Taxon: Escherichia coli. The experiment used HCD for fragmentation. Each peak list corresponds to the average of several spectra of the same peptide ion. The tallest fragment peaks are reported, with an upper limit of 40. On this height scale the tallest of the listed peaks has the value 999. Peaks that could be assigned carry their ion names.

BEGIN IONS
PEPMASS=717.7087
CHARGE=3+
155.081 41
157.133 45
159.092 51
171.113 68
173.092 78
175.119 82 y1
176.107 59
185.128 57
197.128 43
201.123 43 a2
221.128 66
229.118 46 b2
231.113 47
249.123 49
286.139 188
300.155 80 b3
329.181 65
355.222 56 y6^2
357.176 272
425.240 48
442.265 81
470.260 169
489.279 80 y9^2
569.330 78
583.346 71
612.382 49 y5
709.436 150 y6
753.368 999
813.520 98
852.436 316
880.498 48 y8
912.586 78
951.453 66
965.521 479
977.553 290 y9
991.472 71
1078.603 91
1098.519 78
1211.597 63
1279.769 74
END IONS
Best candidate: LDAEGETMLTIPGNPPNLLR (fairly high)
Chemical formula: C93H155N25O31S; Theoretical neutral mass: 2150.1042 Da; Matched intensity: 19%; From protein: Oligopeptide transport ATP-binding protein OppD (oppD, P76027); Protein positions: 275-294; Taxon: Escherichia coli; Residues the ladder does not order: L1-D2, E4-I11, G13-N14, P16-L19